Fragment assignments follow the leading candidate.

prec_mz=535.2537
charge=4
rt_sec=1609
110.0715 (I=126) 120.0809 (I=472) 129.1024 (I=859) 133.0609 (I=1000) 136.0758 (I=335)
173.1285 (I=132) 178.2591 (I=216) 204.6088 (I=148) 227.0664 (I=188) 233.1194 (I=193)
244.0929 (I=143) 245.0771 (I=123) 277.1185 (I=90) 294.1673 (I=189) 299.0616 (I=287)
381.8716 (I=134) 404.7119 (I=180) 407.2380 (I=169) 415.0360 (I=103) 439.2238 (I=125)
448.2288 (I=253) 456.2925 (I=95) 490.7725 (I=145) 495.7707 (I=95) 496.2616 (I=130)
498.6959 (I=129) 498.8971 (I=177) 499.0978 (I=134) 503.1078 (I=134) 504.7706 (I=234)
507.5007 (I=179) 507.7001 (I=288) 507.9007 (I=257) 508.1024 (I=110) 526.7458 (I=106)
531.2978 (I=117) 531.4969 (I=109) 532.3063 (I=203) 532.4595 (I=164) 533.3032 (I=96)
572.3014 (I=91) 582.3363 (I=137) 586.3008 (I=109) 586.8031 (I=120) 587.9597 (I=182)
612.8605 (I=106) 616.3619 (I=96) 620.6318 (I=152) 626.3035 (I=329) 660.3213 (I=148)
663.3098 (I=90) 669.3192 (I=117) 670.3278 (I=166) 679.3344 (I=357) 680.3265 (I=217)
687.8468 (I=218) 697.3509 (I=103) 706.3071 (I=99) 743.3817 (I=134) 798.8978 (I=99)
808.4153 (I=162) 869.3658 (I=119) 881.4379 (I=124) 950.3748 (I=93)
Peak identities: immonium H at 110.0715, immonium F at 120.0809, y1 at 133.0609, immonium Y at 136.0758, b3^2 at 204.6088, b4^2 at 233.1194, y2-H2O at 244.0929, y2-NH3 at 245.0771, internal-FE at 277.1185, b2 at 294.1673, b8^2 at 404.7119, b9-H2O^2 at 439.2238, b9^2 at 448.2288, b10-NH3^2 at 496.2616, b10^2 at 504.7706, b11^2 at 586.3008, b11^2 iso1 at 586.8031, b16^3 at 587.9597, b17^3 at 626.3035, b18^3 at 669.3192, b13-H2O^2 at 670.3278, b13^2 at 679.3344, b7 at 680.3265, b14^2 at 743.3817, b8 at 808.4153, b16^2 at 881.4379, y8-NH3 at 950.3748
Possible sequences:
1. RHNGTGGKSIYGEKFEDEN	almost certain, 99%
Molecular formula: C90H136N28O33
Theoretical neutral mass: 2136.9825 Da
Precursor mass error: +1.5 ppm
Intensity explained: 49%
Bond coverage: 13 of 18
Protein's organism: Homo sapiens
Observed mass: 2136.986 Da

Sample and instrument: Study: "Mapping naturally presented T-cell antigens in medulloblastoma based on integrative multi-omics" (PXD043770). Species sampled: Homo sapiens. Sample conditions: material: brain tumor tissue; clinical group: medulloblastoma; extract: HLA class II immunoprecipitation (Tü39 and L243). No protease step here; the peptides were measured undigested. Precursors were fragmented using HCD; instrument: Orbitrap Fusion Lumos.